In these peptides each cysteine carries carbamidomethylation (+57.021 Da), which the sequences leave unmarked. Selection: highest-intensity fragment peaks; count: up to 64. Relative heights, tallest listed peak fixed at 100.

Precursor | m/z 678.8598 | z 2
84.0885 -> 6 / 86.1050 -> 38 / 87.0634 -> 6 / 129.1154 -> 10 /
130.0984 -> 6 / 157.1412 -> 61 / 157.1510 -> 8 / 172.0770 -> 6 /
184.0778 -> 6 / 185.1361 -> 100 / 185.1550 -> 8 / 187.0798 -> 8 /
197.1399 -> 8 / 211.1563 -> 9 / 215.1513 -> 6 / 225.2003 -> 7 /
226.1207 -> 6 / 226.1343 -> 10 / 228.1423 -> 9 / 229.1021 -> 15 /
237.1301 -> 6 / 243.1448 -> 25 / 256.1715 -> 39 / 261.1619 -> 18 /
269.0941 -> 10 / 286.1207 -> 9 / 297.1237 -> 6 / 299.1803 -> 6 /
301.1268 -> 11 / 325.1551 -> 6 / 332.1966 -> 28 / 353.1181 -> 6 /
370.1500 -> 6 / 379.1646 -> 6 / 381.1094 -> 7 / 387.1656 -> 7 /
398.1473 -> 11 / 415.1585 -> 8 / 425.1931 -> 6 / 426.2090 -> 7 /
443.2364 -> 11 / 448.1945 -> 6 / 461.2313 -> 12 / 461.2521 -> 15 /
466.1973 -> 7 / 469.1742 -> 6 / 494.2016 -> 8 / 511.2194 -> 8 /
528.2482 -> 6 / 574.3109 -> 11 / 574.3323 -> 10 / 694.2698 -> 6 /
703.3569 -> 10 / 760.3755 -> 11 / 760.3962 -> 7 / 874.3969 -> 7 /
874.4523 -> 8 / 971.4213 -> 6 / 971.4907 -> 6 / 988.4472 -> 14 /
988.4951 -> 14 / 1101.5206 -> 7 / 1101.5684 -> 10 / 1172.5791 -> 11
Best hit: ALALNNGEIEANK [90%]
Modified residues: none | Theoretical neutral mass: 1355.7045 Da | Intensity explained: 10% | Bond coverage: 5 of 12 | Measured neutral mass: 1355.705 Da
What each peak is: y2-H2O = 243.1448, y4 = 461.2313, y5 = 574.3109, y6 = 703.3569, y7 = 760.3755, y11 = 1172.5791

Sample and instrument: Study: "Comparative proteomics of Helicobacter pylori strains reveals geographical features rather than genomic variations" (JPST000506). The sample: organism: Helicobacter pylori. Enzyme: trypsin.